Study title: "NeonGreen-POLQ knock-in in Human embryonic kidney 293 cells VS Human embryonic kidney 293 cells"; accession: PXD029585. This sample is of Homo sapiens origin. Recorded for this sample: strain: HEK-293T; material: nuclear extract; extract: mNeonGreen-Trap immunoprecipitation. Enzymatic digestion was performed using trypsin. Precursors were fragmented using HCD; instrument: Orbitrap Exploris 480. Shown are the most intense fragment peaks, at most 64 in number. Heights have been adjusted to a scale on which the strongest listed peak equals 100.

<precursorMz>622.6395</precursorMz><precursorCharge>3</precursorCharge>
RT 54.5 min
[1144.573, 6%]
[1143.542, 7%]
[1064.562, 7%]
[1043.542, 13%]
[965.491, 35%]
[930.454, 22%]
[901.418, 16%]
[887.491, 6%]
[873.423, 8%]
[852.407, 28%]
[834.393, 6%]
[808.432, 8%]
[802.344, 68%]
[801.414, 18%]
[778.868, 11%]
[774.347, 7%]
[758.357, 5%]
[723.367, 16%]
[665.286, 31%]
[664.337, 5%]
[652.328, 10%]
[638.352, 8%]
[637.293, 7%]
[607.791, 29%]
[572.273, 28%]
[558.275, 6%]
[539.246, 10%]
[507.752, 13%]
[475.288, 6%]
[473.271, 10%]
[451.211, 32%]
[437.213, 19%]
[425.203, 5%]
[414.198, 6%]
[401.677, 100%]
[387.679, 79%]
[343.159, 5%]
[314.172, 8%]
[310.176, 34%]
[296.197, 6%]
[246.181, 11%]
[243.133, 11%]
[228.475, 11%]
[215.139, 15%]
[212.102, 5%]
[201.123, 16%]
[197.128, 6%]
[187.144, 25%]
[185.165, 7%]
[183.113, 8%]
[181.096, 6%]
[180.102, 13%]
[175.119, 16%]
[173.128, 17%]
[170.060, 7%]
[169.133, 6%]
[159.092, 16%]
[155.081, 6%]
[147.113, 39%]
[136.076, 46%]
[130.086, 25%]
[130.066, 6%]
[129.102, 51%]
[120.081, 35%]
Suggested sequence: SERYEHVLEALNDYK [near certain, 99%]
PTMs: none | Chemical formula: C82H124N22O28 | Theoretical neutral mass: 1864.8955 Da | Precursor error: +0.6 ppm | Cleavages seen: 10 of 14 | From protein: Metal-response element-binding transcription factor 2 (MTF2, Q9Y483) | Location: 314-328 | Order not fixed by the main ion series: S1-E5
Labelled peaks: 129.102 is y1-H2O, 130.086 is y1-NH3, 136.076 is imm Y, 147.113 is y1, 215.139 is int. LE-CO, 243.133 is int. LE, 310.176 is y2, 314.172 is int. LEA, 343.159 is int. LND, 401.677 is b6 2+, 414.198 is int. ALND, 425.203 is y3, 451.211 is b7 2+, 507.752 is b8 2+, 539.246 is y4, 572.273 is b9 2+, 607.791 is b10 2+, 637.293 is a5, 652.328 is y5, 664.337 is b11 2+, 665.286 is b5, 723.367 is y6, 774.347 is a6, 778.868 is b13 2+, 802.344 is b6, 834.393 is y7-H2O, 852.407 is y7, 873.423 is a7, 901.418 is b7, 965.491 is y8, 1064.562 is y9, 1143.542 is b9